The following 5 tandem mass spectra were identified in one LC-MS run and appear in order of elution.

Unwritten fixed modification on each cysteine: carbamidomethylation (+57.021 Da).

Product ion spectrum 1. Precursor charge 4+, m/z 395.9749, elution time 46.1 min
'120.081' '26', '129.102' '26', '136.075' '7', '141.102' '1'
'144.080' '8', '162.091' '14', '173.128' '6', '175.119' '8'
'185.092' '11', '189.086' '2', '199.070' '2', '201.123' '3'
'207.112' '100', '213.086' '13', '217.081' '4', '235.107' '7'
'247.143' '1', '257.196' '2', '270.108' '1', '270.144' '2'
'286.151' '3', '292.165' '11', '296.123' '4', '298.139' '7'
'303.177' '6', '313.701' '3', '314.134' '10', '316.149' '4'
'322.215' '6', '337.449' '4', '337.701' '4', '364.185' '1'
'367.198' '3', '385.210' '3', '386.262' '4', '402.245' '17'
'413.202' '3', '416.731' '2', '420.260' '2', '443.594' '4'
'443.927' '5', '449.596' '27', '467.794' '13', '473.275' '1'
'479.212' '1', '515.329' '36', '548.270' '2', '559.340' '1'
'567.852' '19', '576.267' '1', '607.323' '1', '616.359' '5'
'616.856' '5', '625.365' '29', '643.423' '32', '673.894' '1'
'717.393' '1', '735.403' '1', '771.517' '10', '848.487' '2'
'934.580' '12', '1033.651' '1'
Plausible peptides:
1) SFPDTVYKKLVQR (0.99)
Chemical formula: C73H117N19O20; Intensity explained: 86%; Organism: Homo sapiens
Assignments: 175.12: y1; 303.18: y2; 402.25: y3; 515.33: y4; 643.42: y5; 322.22: y5^2; 771.52: y6; 386.26: y6^2; 934.58: y7; 467.79: y7^2; 1033.65: y8; 567.85: y9^2; 625.37: y10^2; 673.89: y11^2; 449.60: y11^3; 337.45: y11^4; 235.11: b2; 286.15: y2-NH3; 313.70: y5-NH3^2; 559.34: y9-NH3^2; 616.36: y10-H2O^2; 616.86: y10-NH3^2; 207.11: a2; 173.13: int TV-CO; 185.09: int PD-CO; 189.09: int DT-CO; 199.07: int DT-H2O; 201.12: int TV; 213.09: int PD; 217.08: int DT; 257.20: int KK; 292.17: int YK; 296.12: int PDT-H2O; 298.14: int DTV-H2O; 314.13: int PDT; 316.15: int DTV; 364.19: int TVY; 413.20: int PDTV; 420.26: int YKK; 479.21: int DTVY; 576.27: int PDTVY; 120.08: immonium F; 136.08: immonium Y; 337.70: y11^4 13C

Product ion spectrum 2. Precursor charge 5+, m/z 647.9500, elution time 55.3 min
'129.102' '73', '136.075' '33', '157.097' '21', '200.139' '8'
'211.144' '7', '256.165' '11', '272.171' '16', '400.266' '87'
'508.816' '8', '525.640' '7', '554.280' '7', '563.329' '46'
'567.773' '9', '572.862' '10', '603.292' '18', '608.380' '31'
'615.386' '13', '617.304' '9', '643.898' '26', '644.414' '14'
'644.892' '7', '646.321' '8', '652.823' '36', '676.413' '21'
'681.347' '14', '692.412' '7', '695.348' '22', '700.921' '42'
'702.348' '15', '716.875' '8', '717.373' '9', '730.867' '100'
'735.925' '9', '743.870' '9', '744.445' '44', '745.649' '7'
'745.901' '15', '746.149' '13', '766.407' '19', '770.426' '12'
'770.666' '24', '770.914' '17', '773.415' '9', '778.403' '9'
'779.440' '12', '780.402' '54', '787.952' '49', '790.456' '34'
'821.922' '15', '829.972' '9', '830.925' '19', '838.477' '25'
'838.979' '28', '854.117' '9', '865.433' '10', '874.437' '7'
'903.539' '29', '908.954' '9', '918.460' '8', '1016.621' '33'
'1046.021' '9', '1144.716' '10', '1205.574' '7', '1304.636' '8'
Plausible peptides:
1) GVVGGKMDENRFVAVTSSNAAKLLNLYPRK via the M+1 peak (0.90)
Chemical formula: C142H236N42O42S; Intensity explained: 69%; Organism: Homo sapiens
Assignments: 400.27: y3; 563.33: y4; 676.41: y5; 790.46: y6; 903.54: y7; 1016.62: y8; 508.82: y8^2; 1144.72: y9; 572.86: y9^2; 608.38: y10^2; 643.90: y11^2; 700.92: y12^2; 787.95: y14^2; 525.64: y14^3; 838.48: y15^2; 157.10: b2; 256.17: b3; 695.35: b13^2; 730.87: b14^2; 780.40: b15^2; 830.93: b16^2; 874.44: b17^2; 1046.02: b21^2; 692.41: y12-NH3^2; 735.93: y13-NH3^2; 779.44: y14-NH3^2; 821.92: b16-H2O^2; 865.43: b17-H2O^2; 908.95: b18-H2O^2; 129.10: a2; 200.14: int AK; 136.08: immonium Y; 838.98: y15^2 13C

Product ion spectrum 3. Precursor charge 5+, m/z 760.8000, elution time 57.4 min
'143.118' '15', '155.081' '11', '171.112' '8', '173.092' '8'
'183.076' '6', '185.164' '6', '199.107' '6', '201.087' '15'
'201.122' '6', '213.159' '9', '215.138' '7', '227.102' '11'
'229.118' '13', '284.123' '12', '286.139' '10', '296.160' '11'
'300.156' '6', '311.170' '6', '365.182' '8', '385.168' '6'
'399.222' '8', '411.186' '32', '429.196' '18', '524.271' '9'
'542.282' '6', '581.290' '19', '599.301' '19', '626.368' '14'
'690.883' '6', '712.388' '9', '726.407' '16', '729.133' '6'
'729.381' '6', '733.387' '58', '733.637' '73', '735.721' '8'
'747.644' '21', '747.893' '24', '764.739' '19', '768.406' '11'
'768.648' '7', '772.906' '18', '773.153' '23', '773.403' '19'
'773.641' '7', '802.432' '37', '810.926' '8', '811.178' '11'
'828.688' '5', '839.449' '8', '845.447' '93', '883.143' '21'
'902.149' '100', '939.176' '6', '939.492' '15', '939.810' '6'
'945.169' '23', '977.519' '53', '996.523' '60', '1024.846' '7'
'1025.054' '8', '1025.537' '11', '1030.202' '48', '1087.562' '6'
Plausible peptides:
1) EALDLGITGPEGIEISRPEELEAEATHRVITIANR (0.99)
Chemical formula: C163H271N47O57; Intensity explained: 68%; Organism: Homo sapiens
Assignments: 626.37: y11^2; 690.88: y12^2; 726.41: y13^2; 735.72: y19^3; 764.74: y20^3; 802.43: y21^3; 845.45: y22^3; 883.14: y23^3; 902.15: y24^3; 945.17: y25^3; 977.52: y26^3; 996.52: y27^3; 1030.20: y28^3; 201.09: b2; 429.20: b4; 542.28: b5; 599.30: b6; 712.39: b7; 183.08: b2-H2O; 296.16: b3-H2O; 411.19: b4-H2O; 524.27: b5-H2O; 581.29: b6-H2O; 173.09: a2; 143.12: int LG-CO; 155.08: int GP; 171.11: int LG; 185.16: int VI-CO; 199.11: int PE-CO; 201.12: int IS; 213.16: int VI; 215.14: int IT; 227.10: int PE; 229.12: int LD; 284.12: int GPE; 286.14: int DLG; 300.16: int ALD; 385.17: int TGPE; 399.22: int LDLG

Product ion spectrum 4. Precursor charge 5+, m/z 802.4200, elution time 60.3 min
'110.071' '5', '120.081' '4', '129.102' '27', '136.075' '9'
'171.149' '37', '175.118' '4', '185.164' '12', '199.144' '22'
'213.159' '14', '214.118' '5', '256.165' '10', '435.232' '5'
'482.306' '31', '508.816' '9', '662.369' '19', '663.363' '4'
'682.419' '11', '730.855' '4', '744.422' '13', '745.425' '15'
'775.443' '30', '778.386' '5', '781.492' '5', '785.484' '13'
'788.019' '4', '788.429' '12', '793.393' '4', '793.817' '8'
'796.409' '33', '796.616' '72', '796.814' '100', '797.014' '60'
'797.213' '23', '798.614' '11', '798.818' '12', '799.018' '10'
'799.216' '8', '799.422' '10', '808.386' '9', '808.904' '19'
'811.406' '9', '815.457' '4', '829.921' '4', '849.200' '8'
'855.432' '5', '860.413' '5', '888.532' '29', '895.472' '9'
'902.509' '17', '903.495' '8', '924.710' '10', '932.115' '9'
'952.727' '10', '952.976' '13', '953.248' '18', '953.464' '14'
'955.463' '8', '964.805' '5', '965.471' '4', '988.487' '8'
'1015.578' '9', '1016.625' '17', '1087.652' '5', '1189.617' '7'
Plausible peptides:
1) MSVIWERGVVGGKMDENRFVAVTSSNAAKLLNLYPR (0.90)
Chemical formula: C177H287N51O51S2; Intensity explained: 22%; Organism: Homo sapiens
Assignments: 175.12: y1; 435.23: y3; 662.37: y5; 775.44: y6; 888.53: y7; 1016.63: y8; 508.82: y8^2; 1087.65: y9; 745.43: y20^3; 788.43: y21^3; 815.46: y15-NH3^2; 798.82: precursor-H2O^5; 799.02: precursor-NH3^5; 120.08: immonium F; 136.08: immonium Y; 799.22: precursor-NH3^5 13C; 799.42: precursor-NH3^5 13C2

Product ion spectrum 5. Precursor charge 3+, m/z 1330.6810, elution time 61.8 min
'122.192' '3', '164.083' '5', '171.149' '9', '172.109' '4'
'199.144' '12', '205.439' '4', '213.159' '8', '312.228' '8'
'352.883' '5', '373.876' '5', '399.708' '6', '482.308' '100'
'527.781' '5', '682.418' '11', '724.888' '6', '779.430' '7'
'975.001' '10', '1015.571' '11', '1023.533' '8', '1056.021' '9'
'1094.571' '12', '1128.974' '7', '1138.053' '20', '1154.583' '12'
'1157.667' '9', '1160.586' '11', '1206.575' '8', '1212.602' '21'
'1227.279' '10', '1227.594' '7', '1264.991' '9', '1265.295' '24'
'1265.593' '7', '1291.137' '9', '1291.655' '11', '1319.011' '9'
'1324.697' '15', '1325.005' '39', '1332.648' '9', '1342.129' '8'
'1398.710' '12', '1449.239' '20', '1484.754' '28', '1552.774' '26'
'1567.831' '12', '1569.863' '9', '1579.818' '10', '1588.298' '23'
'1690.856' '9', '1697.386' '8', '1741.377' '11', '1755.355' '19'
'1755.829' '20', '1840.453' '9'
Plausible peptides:
1) VVLAETTTAHATLTGLHYYHQDWSHAAAYVTVPPLR (0.90)
Chemical formula: C183H273N49O52; Intensity explained: 46%; Organism: Homo sapiens
Assignments: 482.31: y4; 682.42: y6; 1157.67: y11; 1567.83: y14; 1056.02: y18^2; 1291.14: y22^2; 1552.77: y27^2; 1588.30: y28^2; 199.14: b2; 312.23: b3; 1023.53: b10; 1094.57: b11; 1154.58: b21^2; 1332.65: y23-H2O^2; 724.89: b15-H2O^2; 171.15: a2; 1325.01: precursor-NH3^3; 213.16: int VL

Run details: The sample under study is from Homo sapiens. The peptides result from digestion with trypsin. The method of fragmentation was HCD.